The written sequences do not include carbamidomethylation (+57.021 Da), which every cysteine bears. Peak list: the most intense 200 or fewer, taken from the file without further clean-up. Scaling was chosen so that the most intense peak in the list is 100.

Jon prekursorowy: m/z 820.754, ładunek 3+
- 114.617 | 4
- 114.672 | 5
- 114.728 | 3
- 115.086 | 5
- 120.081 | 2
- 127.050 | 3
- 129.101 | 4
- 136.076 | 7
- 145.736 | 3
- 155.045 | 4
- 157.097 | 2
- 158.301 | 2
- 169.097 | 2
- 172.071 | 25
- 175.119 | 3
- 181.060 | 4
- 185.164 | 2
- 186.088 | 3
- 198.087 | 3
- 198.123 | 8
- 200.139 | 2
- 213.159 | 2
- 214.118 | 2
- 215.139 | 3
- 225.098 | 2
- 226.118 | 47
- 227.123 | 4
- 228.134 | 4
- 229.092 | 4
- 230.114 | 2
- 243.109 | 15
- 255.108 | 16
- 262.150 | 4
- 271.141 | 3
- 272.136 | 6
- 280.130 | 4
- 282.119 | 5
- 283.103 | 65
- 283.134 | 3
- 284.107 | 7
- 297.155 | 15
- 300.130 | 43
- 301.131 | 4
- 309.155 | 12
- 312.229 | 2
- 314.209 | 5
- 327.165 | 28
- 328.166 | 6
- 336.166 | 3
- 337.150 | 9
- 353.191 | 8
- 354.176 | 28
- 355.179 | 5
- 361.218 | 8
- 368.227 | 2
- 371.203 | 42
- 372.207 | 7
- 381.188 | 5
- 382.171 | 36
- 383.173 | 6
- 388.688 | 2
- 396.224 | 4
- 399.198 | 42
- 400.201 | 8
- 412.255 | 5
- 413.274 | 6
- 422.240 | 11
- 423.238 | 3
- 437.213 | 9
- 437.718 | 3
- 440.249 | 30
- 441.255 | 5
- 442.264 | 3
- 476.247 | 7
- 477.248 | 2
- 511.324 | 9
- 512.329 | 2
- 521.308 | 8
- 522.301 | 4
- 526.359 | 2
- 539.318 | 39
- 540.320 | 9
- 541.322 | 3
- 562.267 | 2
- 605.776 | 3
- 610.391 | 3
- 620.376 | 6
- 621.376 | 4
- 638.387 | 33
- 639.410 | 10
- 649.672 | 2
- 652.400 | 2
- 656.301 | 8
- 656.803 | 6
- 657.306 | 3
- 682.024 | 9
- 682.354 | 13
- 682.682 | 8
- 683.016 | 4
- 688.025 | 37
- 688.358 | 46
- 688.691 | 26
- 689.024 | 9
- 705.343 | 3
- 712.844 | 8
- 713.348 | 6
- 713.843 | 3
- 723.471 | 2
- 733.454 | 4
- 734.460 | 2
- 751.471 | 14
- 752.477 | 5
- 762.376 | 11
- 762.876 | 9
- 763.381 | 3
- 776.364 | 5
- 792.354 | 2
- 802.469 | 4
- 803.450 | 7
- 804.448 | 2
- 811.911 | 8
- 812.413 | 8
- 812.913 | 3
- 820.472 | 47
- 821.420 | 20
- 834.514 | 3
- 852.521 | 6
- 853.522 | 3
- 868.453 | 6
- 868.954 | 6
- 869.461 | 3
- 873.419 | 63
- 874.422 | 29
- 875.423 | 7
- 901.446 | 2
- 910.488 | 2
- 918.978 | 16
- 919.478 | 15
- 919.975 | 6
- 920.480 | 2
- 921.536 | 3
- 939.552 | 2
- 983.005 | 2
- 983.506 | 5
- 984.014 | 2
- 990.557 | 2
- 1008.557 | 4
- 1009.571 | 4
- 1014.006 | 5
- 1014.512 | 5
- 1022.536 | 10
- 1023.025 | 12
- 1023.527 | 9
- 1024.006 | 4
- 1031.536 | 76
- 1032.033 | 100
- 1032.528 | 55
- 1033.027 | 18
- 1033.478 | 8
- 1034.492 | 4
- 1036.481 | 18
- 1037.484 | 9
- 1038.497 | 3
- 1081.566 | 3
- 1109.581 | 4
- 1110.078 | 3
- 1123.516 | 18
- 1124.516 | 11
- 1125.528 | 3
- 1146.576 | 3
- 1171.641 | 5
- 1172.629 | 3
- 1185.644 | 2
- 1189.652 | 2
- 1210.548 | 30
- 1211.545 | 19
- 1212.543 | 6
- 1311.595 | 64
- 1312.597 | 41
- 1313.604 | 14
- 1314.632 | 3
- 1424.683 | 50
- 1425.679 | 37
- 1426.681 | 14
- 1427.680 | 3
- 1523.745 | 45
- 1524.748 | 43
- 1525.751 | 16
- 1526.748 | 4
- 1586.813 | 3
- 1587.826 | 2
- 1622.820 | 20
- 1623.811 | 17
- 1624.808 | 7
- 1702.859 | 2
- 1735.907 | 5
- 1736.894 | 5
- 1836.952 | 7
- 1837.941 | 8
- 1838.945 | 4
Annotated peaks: [(129.101, "int. GV-CO"), (136.076, "imm. Y"), (155.045, "b2-NH3"), (157.097, "int. GV"), (172.071, "b2"), (175.119, "y1"), (185.164, "int. LV-CO"), (186.088, "int. NA"), (198.123, "int. PQ-CO"), (213.159, "int. LV"), (215.139, "int. TL"), (225.098, "b3-H2O"), (226.118, "int. PQ"), (227.123, "int. PQ 13C"), (228.134, "int. AGV"), (230.114, "y4-NH3^2+"), (243.109, "b3"), (262.150, "y2"), (272.136, "a4"), (282.119, "b4-H2O"), (283.103, "b4-NH3"), (284.107, "b4-NH3 13C"), (300.130, "b4"), (301.131, "int. HY"), (309.155, "int. PQT-H2O"), (312.229, "int. LVV"), (314.209, "int. TLV"), (327.165, "int. PQT"), (328.166, "int. PQT 13C"), (361.218, "y3"), (371.203, "a5"), (372.207, "a5 13C"), (381.188, "b5-H2O"), (382.171, "b5-NH3"), (383.173, "b5-NH3 13C"), (388.688, "y6^2+"), (399.198, "b5"), (400.201, "b5 13C"), (413.274, "int. TLVV"), (437.213, "y7^2+"), (437.718, "y7^2+ 13C"), (440.249, "int. PQTL"), (441.255, "int. PQTL 13C"), (442.264, "int. QTLV"), (476.247, "y4"), (477.248, "y4 13C"), (539.318, "int. PQTLV"), (540.320, "int. PQTLV 13C"), (541.322, "int. PQTLV 13C2"), (562.267, "y9^2+"), (605.776, "y10^2+"), (638.387, "int. PQTLVV"), (656.301, "y11^2+"), (656.803, "y11^2+ 13C"), (657.306, "y11^2+ 13C2"), (712.844, "y12^2+"), (713.348, "y12^2+ 13C"), (762.376, "y13^2+"), (762.876, "y13^2+ 13C"), (763.381, "y13^2+ 13C2"), (776.364, "y6"), (811.911, "y14^2+"), (812.413, "y14^2+ 13C"), (812.913, "y14^2+ 13C2"), (868.453, "y15^2+"), (868.954, "y15^2+ 13C"), (869.461, "y15^2+ 13C2"), (873.419, "y7"), (874.422, "y7 13C"), (875.423, "y7 13C2"), (918.978, "y16^2+"), (919.478, "y16^2+ 13C"), (919.975, "y16^2+ 13C2"), (920.480, "y16^2+ 13C3"), (983.005, "y17^2+"), (983.506, "y17^2+ 13C"), (984.014, "y17^2+ 13C2"), (1022.536, "y18-H2O^2+"), (1023.025, "y18-NH3^2+"), (1023.527, "y18-NH3^2+ 13C"), (1031.536, "y18^2+"), (1032.033, "y18^2+ 13C"), (1032.528, "y18^2+ 13C2"), (1033.027, "y18^2+ 13C3"), (1036.481, "y8"), (1037.484, "y8 13C"), (1038.497, "y8 13C2"), (1109.581, "y20^2+"), (1110.078, "y20^2+ 13C"), (1123.516, "y9"), (1124.516, "y9 13C"), (1125.528, "y9 13C2"), (1210.548, "y10"), (1211.545, "y10 13C"), (1212.543, "y10 13C2"), (1311.595, "y11"), (1312.597, "y11 13C"), (1313.604, "y11 13C2"), (1424.683, "y12"), (1425.679, "y12 13C"), (1426.681, "y12 13C2"), (1427.680, "y12 13C3"), (1523.745, "y13"), (1524.748, "y13 13C"), (1525.751, "y13 13C2"), (1526.748, "y13 13C3"), (1622.820, "y14"), (1623.811, "y14 13C"), (1624.808, "y14 13C2"), (1735.907, "y15"), (1836.952, "y16"), (1837.941, "y16 13C"), (1838.945, "y16 13C2")]
Suggested sequence: GNAGVPQTLVVITSSYPHYDVSR
Confidence: 99%
Mods: none | Elemental formula: C109H170N30O35 | Theoretical neutral mass: 2459.2445 Da | Explained intensity: 75% | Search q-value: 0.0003 | From protein: Collagen alpha-5(VI) chain (Col6a5, A0A0G2JTX7)

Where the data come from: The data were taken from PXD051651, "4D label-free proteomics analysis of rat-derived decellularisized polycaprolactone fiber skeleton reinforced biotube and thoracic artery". The sample comes from Rattus norvegicus. Sample conditions: material: decellularized polycaprolactone fiber reinforced biotube. Proteolytic enzyme: trypsin. These are HCD spectra acquired on Orbitrap Fusion.